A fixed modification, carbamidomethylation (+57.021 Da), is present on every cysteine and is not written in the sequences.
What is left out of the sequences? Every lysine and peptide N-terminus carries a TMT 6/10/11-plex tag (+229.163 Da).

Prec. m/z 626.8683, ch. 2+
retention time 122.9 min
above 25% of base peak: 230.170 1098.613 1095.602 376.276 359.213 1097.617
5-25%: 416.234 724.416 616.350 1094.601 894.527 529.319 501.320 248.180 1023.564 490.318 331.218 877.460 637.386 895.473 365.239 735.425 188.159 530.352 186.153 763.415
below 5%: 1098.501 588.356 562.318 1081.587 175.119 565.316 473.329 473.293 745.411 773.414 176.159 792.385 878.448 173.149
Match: EGLSFNK (prob. 0.99)
Mods: only the fixed ones | Monoisotopic mass: 1251.7229 Da | Mass error: -0.7 ppm | Explained intensity: 59% | Bonds covered: 6 of 6 | Source protein: DBH-like monooxygenase protein 1 (MOXD1, Q6UVY6) | Position in protein: 533-539 | Taxon: Homo sapiens | Measured neutral mass: 1251.722 Da | Residues whose order the peaks leave open: none
Interpreted peaks: y1 376.276, y2 490.318, y3 637.386, y4 724.416, y6 894.527, b1 359.213, b2 416.234, b3 529.319, b4 616.350, b5 763.415, b6 877.460, y2-NH3 473.293, b5-H2O 745.411, a1 331.218, a3 501.320, a4 588.356, a5 735.425, cleaved tag 230.170

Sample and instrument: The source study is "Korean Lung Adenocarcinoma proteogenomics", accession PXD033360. The biological source of the sample is Homo sapiens. Recorded for this sample: material: lung tissue; clinical group: never-smoker lung adenocarcinoma without EGFR or ALK alteration; extract: tryptic peptides, high-pH reversed-phase fraction, global proteome; fraction: 4. Digestion of the proteins employed trypsin. Instrument and fragmentation method: Q Exactive, HCD.